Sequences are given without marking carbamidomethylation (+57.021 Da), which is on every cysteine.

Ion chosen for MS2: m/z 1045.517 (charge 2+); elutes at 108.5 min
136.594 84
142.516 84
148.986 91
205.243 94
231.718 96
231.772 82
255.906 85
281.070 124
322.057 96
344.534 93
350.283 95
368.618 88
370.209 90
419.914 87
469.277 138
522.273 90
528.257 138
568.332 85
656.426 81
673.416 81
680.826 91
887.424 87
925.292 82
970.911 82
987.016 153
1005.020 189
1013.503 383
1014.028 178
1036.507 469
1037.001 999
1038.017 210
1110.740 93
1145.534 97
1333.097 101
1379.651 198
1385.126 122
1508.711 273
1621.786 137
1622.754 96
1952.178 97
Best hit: QLQVIESFEKHAM[Oxidation]TNAK[Succinyl]
Conf.: 65%
Not ruled out: QLQVIESFEK[Succinyl]HAM[Oxidation]TNAK 25%
Protein: ATP synthase subunit d, mitochondrial (ATP7, P30902) | Species: Saccharomyces cerevisiae | Neutral mass: 2089.019 Da
Peak assignments (first sequence):
1037.001 → p-NH3++
1036.507 → p-H2O++
1379.651 → y(11)+
469.277 → b(4)+
1145.534 → y(9)+
370.209 → b(3)+

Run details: Species: Saccharomyces cerevisiae. The sample: material: mitochondria (mitoplasts); genotype: wild type; extract: anti-succinyllysine enrichment. The peptides result from digestion with trypsin. The measurements used LTQ Orbitrap Elite as the mass spectrometer and HCD for fragmentation.